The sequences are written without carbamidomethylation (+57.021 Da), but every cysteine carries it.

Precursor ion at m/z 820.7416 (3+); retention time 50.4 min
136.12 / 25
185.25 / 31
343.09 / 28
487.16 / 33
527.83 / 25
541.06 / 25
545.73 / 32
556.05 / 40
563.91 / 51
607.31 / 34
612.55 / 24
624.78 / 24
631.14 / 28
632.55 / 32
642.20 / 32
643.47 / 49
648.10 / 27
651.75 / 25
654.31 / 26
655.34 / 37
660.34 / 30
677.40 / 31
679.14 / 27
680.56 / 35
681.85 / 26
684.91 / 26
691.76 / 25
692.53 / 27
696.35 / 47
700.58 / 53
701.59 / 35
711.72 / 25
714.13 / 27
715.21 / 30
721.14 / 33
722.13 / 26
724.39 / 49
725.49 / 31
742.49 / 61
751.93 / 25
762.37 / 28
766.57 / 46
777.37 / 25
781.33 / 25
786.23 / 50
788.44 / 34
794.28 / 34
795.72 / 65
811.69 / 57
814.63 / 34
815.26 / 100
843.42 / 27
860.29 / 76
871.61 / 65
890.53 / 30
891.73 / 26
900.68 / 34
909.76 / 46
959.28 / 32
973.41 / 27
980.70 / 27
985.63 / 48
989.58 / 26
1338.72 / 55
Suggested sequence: LFTRPCDGIYDHNEVVVAQAR - near certain
Formula: C107H166N32O33S | Error: +0.6 ppm | Order not fixed by the main ion series: L1-C6, G8-Y10, V17-R21
Identified fragments: y6 = 643.47 | y7 = 742.49 | y8 = 871.61 | y9 = 985.63 | y14++ = 786.23 | y15++ = 843.42 | b7 = 890.53 | b10++ = 612.55 | b11 = 1338.72 | b13++ = 795.72 | b14++ = 860.29 | b15++ = 909.76 | b16++ = 959.28 | b15-H2O++ = 900.68 | y18+++ or y12++ = 700.58 | imm Y = 136.12

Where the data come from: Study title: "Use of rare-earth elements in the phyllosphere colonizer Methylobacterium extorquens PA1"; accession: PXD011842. This one is from Methylorubrum extorquens PA1. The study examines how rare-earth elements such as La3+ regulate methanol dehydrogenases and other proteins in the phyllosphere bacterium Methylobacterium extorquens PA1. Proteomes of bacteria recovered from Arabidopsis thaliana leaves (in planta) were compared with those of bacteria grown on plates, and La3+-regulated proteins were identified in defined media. Sample details: strain: PA1; material: bacterial cells. Protease: trypsin. Instrument = Orbitrap Fusion; fragmentation = HCD. MS2 resolution: low (0.5 m/z tolerance).